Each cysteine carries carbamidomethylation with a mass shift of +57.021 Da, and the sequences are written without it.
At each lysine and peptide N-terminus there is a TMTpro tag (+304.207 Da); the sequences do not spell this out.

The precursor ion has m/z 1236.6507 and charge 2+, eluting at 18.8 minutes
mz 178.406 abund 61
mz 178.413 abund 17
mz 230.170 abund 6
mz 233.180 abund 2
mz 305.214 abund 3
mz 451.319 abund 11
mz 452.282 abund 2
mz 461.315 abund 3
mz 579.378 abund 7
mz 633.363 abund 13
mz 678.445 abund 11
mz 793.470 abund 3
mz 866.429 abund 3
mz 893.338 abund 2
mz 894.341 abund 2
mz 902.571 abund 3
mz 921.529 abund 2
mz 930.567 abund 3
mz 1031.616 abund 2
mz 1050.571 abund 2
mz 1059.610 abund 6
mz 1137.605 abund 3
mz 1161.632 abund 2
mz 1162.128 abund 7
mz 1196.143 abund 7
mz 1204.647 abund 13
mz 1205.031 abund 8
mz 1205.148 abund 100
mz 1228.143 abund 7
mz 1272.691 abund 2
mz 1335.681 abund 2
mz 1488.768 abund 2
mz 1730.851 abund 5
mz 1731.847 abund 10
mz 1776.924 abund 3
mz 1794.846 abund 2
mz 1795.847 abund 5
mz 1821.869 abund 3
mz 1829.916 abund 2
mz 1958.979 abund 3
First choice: RGDALIEM(+15.99)ESEQDVQK [0.99]
PTMs: oxidation on M8; Chemical formula: C91[13C]14H176N24[15N]4O37S; Precursor mass error: +1.8 ppm; Intensity explained: 33%; Protein match: G-rich sequence factor 1 (GRSF1, Q12849); Taxon: Homo sapiens; Order not shown by the fragments: G2-D3, A4-I6, M8-E9
Peak identities:
ion	m/z
y1	451.319
y2	579.378
y3	678.445
y4	793.470
y5	921.529
y6	1050.571
y7	1137.605
b1	461.315
b3	633.363
b6	930.567
b7	1059.610
b9	1335.681
b13	1794.846
b13-CH4SO	1730.851
b14-CH4SO	1829.916
a6	902.571
a7	1031.616
precursor-CH4SO^2	1204.647
precursor-NH3^2	1228.143
whole tag	305.214
b13-CH4SO+i	1731.847
b13+i	1795.847

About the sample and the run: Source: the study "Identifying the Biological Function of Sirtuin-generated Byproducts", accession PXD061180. Species of origin: Homo sapiens. The digestion used trypsin. How were the spectra acquired? On Orbitrap Fusion Lumos, using HCD.